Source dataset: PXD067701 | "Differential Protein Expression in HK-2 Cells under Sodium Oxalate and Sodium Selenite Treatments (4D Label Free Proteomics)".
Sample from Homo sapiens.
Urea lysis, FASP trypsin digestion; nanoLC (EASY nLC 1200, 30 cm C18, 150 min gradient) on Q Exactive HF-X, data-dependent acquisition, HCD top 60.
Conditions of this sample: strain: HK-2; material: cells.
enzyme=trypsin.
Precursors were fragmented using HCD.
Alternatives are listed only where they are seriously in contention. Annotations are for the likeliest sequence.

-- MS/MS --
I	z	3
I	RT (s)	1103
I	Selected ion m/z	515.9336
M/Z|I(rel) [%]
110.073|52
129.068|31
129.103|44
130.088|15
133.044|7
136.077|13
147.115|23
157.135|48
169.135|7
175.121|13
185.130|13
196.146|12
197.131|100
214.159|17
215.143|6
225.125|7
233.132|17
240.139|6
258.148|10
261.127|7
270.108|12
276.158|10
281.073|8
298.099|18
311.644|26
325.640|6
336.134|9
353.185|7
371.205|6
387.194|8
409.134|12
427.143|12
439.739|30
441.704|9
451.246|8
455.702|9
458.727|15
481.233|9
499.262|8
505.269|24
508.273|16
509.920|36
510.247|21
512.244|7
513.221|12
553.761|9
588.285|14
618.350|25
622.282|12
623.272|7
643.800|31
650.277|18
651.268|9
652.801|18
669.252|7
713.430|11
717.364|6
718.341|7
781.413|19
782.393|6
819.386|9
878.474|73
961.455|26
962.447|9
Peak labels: 147.115 y1 +K, 371.205 y3 +HS, 499.262 y4 +Q, 961.455 y9, 481.233 y9++, 185.130 b2 +AI, 129.103 y1-H2O, 130.088 y1-NH3, 157.135 a2, 509.920 precursor-H2O+++, 510.247 precursor-NH3+++, 110.073 imm H, 136.077 imm Y
Best match: AIESAIGGNAYQHSK, probability 0.70
Neutral mass: 1544.779 Da